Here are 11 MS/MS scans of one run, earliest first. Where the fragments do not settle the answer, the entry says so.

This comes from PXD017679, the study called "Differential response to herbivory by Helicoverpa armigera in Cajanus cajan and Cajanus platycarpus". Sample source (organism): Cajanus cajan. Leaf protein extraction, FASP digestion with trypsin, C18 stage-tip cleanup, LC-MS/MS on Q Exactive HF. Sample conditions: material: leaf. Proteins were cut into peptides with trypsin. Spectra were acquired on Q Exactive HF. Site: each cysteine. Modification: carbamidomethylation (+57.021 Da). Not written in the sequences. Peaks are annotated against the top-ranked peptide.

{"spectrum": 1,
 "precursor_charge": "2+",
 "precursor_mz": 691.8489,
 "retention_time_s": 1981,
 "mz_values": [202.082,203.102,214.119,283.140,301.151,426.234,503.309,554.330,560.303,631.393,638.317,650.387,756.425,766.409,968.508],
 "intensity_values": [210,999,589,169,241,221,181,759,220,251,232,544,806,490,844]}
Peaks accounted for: 203.102 is y2, 560.303 is y6, 756.425 is y8, 968.508 is y10, 214.119 is b2, 301.151 is b3, 283.140 is b3-H2O, 202.082 is int(NS), 426.234 is int(PVGTA), 554.330 is int(PVGTAK)
Candidate sequences: {"VNSNPDPVGTAKPS": "very likely"}
Error: -0.4 ppm
Share of listed intensity explained: 75%
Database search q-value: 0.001
Protein's organism: Cajanus cajan
Order not shown by the fragments: V1-N2, P5-D6, P7-V8, G9-K12, P13-S14

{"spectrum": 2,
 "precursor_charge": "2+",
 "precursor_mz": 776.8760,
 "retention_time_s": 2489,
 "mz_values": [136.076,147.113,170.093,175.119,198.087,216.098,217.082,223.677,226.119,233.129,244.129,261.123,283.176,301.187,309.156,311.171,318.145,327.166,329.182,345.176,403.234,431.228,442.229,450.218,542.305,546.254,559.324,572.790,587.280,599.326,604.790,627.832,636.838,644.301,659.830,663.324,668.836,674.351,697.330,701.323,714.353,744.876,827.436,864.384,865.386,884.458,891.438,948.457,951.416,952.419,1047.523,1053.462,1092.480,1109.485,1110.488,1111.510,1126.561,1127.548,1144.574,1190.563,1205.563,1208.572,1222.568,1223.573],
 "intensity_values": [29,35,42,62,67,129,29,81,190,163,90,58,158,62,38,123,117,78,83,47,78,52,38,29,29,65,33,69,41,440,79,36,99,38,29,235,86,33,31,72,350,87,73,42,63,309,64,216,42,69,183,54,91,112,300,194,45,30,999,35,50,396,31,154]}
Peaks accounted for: 147.113 is y1, 450.218 is y4, 587.280 is y5, 644.301 is y6, 701.323 is y7, 864.384 is y8, 951.416 is y9, 1109.485 is y11, 1222.568 is y12, 216.098 is b3, 329.182 is b4, 198.087 is b3-H2O, 311.171 is b4-H2O, 301.187 is a4, 136.076 is Imm-Y, 865.386 is y8 isotope, 952.419 is y9 isotope, 1110.488 is y11 isotope, 1223.573 is y12 isotope
Candidate sequences: {"GGTILGTSYGGHDTSK at M+2": "very likely"}
Share of listed intensity explained: 21%
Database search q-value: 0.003
Protein's organism: Cajanus cajan
Order not shown by the fragments: G1-T3, G6-T7, D13-S15

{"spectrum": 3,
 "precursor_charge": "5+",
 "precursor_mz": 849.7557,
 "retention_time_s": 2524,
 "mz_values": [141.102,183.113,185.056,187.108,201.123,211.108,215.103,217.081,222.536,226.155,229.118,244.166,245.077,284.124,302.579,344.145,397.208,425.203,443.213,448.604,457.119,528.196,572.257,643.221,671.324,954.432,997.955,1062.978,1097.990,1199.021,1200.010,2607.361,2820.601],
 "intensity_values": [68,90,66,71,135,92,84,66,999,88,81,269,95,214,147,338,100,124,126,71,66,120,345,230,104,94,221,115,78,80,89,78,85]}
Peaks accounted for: 244.166 is y2, 997.955 is y17++, 1097.990 is y19++, 1199.021 is y21++, 229.118 is b2, 344.145 is b3, 443.213 is b4, 572.257 is b5, 671.324 is b6, 954.432 is b9, 226.155 is y2-H2O, 211.108 is b2-H2O, 425.203 is b4-H2O, 201.123 is a2, 187.108 is int(VD-CO), 215.103 is int(VD), 217.081 is int(ES), 245.077 is int(DE), 284.124 is int(PAD), 397.208 is int(EVPA), 528.196 is int(PADED), 643.221 is int(PADEDD)
Candidate sequences: {"EVDVEVPADEDDSSDEDDSAESTSKEESEDEDEEKKPK at M+2": "very likely"}
Share of listed intensity explained: 63%
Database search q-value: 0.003
Protein's organism: Cajanus cajan
Order not shown by the fragments: E1-V2, P7-D9, E10-D17, D18-S19, A20-E21, S22-K36, P37-K38

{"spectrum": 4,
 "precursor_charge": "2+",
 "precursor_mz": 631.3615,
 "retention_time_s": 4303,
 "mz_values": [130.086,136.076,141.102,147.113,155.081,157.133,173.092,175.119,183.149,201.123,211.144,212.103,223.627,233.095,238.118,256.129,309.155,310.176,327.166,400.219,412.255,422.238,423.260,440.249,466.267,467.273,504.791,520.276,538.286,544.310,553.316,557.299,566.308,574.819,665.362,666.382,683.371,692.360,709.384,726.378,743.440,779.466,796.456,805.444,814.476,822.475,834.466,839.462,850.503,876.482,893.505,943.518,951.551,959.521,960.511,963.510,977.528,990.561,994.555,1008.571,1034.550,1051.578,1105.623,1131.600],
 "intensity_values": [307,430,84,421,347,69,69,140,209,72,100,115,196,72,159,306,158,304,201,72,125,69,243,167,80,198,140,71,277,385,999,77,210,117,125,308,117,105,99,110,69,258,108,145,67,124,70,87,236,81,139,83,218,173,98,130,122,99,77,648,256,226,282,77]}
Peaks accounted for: 147.113 is y1, 310.176 is y2, 423.260 is y3, 538.286 is y4, 709.384 is y5, 822.475 is y6, 893.505 is y7, 994.555 is y8, 1051.578 is y9, 574.819 is y10++, 211.144 is b2, 440.249 is b5, 839.462 is b8, 130.086 is y1-NH3, 520.276 is y4-H2O, 692.360 is y5-NH3, 805.444 is y6-NH3, 876.482 is y7-NH3, 977.528 is y8-NH3, 1034.550 is y9-NH3, 1131.600 is y10-NH3, 566.308 is y10-NH3++, 422.238 is b5-H2O, 183.149 is a2, 412.255 is a5, 238.118 is int(PGT-H2O), 256.129 is int(PGT), 327.166 is int(PGTA), 400.219 is int(LK(+43.01)D), 136.076 is Imm-Y
Candidate sequences: {"IPGTALK(+43.01)DLYK": "toss-up", "(+43.01)-IPGTALKDLYK": "long shot"}
The peaks do not settle the modification site.
Protein's organism: Cajanus cajan

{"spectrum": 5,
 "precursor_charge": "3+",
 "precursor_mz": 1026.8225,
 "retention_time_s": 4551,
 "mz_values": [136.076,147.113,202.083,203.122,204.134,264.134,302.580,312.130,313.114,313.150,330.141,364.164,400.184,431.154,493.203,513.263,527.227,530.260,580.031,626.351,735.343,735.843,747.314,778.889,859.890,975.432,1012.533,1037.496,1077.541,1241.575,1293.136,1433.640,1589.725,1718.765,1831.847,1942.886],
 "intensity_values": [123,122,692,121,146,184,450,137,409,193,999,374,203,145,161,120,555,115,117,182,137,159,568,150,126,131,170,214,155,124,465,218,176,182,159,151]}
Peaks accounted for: 147.113 is y1, 204.134 is y2, 364.164 is y3, 527.227 is y4, 747.314 is y6, 975.432 is y8, 1433.640 is y12, 1589.725 is y14, 1718.765 is y15, 859.890 is y15++, 1831.847 is y16, 1293.136 is y23++, 202.083 is b2, 330.141 is b3, 493.203 is b4, 1942.886 is y17-NH3, 312.130 is b3-H2O, 313.114 is b3-NH3, 313.150 is int(PNT), 400.184 is int(PNTS), 513.263 is int(PNTSL), 626.351 is int(PNTSLI), 136.076 is Imm-Y
Candidate sequences: {"SNQYPNTSLIQIEGVNSKEEVGYYCGK at M+1": "near certain"}
Share of listed intensity explained: 75%
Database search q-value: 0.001
Protein's organism: Cajanus cajan
Order not shown by the fragments: S1-N2, P5-Q11, G14-V15, N16-E19, E20-V21, G22-Y23

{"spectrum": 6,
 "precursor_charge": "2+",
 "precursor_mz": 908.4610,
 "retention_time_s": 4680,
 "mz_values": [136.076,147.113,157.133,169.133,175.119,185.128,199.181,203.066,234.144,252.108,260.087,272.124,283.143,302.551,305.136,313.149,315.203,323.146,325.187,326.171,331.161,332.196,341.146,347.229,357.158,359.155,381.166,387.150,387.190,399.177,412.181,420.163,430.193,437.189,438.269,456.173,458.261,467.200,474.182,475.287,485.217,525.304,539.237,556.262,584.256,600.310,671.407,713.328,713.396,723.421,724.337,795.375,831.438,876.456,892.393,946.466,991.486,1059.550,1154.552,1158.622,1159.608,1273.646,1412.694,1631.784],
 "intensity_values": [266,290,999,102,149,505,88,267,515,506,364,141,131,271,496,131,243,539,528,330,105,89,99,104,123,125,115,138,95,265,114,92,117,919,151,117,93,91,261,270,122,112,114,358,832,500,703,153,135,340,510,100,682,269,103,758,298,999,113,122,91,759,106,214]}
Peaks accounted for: 147.113 is y1, 234.144 is y2, 347.229 is y3, 475.287 is y4, 671.407 is y6, 831.438 is y7, 946.466 is y8, 1059.550 is y9, 1158.622 is y10, 1273.646 is y11, 1631.784 is y15, 185.128 is b2, 387.190 is b4, 458.261 is y4-NH3, 157.133 is a2, 260.087 is int(SDG), 272.124 is int(DGV), 325.187 is int(PVQ), 357.158 is int(CPV), 359.155 is int(SDGV), 387.150 is int(DGVD), 438.269 is int(PVQI), 485.217 is int(CPVQ), 525.304 is int(PVQIS)
Candidate sequences: {"AISDGVDVLDCPVQISK": "near certain"}
Error: -0.5 ppm
Share of listed intensity explained: 47%
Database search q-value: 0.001
Protein's organism: Cajanus cajan
Order not shown by the fragments: A1-I2, S3-D4, G5-V6, P12-V13

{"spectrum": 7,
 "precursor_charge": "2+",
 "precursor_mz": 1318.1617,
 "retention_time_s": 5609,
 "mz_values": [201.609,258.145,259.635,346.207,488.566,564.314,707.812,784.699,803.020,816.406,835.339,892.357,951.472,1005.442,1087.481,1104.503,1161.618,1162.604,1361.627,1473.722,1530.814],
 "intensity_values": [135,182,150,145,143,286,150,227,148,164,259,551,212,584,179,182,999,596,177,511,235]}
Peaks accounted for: 346.207 is y3, 564.314 is y5, 951.472 is y9, 1161.618 is y11, 1530.814 is y15, 835.339 is b8, 892.357 is b9, 1005.442 is b10, 1104.503 is b11, 1473.722 is b15, 258.145 is y2-NH3
Candidate sequences: {"ESGFYGGHGIVGAQIPLGCGLAFAQK at M+1": "very likely"}
Share of listed intensity explained: 67%
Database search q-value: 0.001
Protein's organism: Cajanus cajan
Order not shown by the fragments: E1-H8, G12-I15, P16-L17, G18-L21, A22-F23, A24-K26

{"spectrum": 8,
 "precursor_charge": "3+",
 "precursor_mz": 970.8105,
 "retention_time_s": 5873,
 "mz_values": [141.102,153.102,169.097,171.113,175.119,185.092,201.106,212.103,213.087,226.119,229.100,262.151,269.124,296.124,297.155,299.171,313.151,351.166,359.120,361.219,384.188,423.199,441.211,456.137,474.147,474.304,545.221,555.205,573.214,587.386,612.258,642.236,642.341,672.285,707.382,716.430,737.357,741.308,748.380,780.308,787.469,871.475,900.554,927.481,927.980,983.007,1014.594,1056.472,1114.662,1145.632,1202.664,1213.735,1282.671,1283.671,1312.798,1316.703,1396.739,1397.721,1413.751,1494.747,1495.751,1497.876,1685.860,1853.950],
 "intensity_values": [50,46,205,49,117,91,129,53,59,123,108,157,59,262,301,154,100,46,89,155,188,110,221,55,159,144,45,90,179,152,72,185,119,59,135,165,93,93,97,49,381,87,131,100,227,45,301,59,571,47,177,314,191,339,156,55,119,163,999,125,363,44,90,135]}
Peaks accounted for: 175.119 is y1, 262.151 is y2, 361.219 is y3, 474.304 is y4, 587.386 is y5, 716.430 is y6, 787.469 is y7, 900.554 is y8, 1014.594 is y9, 1145.632 is y10, 1202.664 is y11, 1316.703 is y12, 1413.751 is y13, 707.382 is y13++, 1685.860 is y16, 1853.950 is y18, 927.481 is y18++, 1396.739 is y13-NH3, 226.119 is int(PAG), 269.124 is int(PNG), 299.171 is int(NIA), 313.151 is int(SQP), 441.211 is int(PAGSQ), 927.980 is y18++ isotope
Candidate sequences: {"VDSDDAVSPAPPAGSQPNGMNIAELIVSR at M+3": "near certain"}
Share of listed intensity explained: 45%
Protein's organism: Cajanus cajan
Order not shown by the fragments: V1-P11, P12-A13, G14-Q16

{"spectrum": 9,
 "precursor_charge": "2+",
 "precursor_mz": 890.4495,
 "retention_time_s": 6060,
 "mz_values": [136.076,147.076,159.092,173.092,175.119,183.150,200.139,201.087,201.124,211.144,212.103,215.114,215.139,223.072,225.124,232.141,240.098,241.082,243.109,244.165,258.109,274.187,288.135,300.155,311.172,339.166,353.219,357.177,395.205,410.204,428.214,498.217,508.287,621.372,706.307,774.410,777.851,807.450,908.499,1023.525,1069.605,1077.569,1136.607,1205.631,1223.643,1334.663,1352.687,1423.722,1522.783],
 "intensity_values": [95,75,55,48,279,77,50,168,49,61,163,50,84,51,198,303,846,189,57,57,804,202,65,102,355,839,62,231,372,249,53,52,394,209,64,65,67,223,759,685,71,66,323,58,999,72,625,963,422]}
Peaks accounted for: 175.119 is y1, 232.141 is y2, 395.205 is y3, 508.287 is y4, 621.372 is y5, 807.450 is y6, 908.499 is y7, 1023.525 is y8, 1136.607 is y9, 1223.643 is y10, 1352.687 is y11, 1423.722 is y12, 1522.783 is y13, 258.109 is b2, 357.177 is b3, 428.214 is b4, 215.114 is y2-NH3, 1205.631 is y10-H2O, 1334.663 is y11-H2O, 240.098 is b2-H2O, 241.082 is b2-NH3, 339.166 is b3-H2O, 410.204 is b4-H2O, 173.092 is int(AE-CO), 201.087 is int(AE), 201.124 is int(SI), 288.135 is int(TW), 300.155 is int(VAE), 136.076 is Imm-Y, 159.092 is Imm-W
Candidate sequences: {"EQVAESIDTWLLYGR": "near certain"}
Error: +0.3 ppm
Share of listed intensity explained: 85%
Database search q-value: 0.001
Protein's organism: Cajanus cajan
Order not shown by the fragments: E1-Q2

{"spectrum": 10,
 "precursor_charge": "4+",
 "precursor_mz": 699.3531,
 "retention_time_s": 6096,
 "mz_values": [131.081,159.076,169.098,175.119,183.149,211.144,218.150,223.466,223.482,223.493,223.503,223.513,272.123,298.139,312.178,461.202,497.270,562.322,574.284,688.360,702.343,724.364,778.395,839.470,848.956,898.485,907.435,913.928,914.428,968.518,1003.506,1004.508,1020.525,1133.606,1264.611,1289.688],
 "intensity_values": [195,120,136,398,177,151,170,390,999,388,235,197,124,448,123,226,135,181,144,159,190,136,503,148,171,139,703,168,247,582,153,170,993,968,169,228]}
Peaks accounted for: 175.119 is y1, 312.178 is y2, 562.322 is y4, 778.395 is y6, 907.435 is y7, 1020.525 is y8, 1133.606 is y9, 1289.688 is y11, 913.928 is y15++, 159.076 is b2, 1003.506 is y8-NH3, 724.364 is b8-H2O, 131.081 is a2, 272.123 is int(SPS), 497.270 is int(PSLQA), 914.428 is y15++ isotope, 1004.508 is y8-NH3 isotope
Candidate sequences: {"SASPSLQALIFDCDGVILESEHLHR": "very likely"}
Error: +2.8 ppm
Share of listed intensity explained: 52%
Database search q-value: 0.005
Protein's organism: Cajanus cajan
Order not shown by the fragments: S1-A2, S3-I10, F11-D14, G15-V16, S20-E21, H22-L23

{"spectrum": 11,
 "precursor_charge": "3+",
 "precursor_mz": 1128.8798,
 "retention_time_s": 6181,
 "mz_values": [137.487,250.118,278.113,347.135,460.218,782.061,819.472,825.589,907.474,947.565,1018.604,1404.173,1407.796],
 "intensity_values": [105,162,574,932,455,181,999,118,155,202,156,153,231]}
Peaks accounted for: 819.472 is y7, 947.565 is y8, 1018.604 is y9, 1407.796 is y12, 907.474 is y15++, 278.113 is b2, 347.135 is b3-H2O, 460.218 is b4-H2O, 250.118 is a2
Candidate sequences: {"NYSLVGCTCAPAFQYQDFELAKPSYLLAR at M+2": "toss-up"}